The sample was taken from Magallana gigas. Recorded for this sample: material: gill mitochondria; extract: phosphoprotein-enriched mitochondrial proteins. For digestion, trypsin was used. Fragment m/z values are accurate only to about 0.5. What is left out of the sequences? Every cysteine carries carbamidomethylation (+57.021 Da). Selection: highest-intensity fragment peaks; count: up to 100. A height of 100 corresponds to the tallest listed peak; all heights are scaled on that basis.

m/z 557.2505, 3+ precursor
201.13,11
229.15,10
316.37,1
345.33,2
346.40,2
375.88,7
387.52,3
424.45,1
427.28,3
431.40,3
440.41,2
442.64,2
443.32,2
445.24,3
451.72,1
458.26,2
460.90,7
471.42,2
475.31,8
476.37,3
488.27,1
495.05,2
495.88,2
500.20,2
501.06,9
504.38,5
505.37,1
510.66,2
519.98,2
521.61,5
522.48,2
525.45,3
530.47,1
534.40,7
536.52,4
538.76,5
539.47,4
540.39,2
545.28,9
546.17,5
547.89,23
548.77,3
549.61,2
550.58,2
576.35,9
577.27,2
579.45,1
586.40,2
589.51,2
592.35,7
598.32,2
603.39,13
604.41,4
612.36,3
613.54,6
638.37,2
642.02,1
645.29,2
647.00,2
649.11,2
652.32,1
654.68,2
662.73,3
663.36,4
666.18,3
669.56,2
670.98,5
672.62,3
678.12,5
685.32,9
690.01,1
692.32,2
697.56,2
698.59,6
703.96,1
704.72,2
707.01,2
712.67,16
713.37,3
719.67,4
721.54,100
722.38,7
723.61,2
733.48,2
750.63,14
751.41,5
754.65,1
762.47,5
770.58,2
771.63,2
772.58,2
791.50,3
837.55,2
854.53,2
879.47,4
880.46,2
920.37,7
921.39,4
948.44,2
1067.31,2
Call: DISEMSQEFQEAQK
Certainty: 0.99
Modifications: none
Elemental formula: C69H108N18O28S
Calculated monoisotopic mass: 1668.7301 Da
Observed mass: 1668.730 Da
Fragment matches: [(201.13, "a_2"), (229.15, "b_2"), (427.28, "b_4-H2O"), (440.41, "y_7^2"), (445.24, "b_4"), (460.90, "b_8^2"), (475.31, "y_4"), (476.37, "y_4 iso1"), (504.38, "y_8^2"), (534.40, "b_9^2"), (547.89, "y_9^2"), (576.35, "b_5"), (577.27, "b_5 iso1"), (603.39, "y_5"), (604.41, "y_5 iso1"), (663.36, "b_6"), (721.54, "y_12^2"), (750.63, "y_6"), (762.47, "b_13^2"), (791.50, "b_7"), (879.47, "y_7"), (880.46, "y_7 iso1"), (920.37, "b_8"), (921.39, "b_8 iso1")]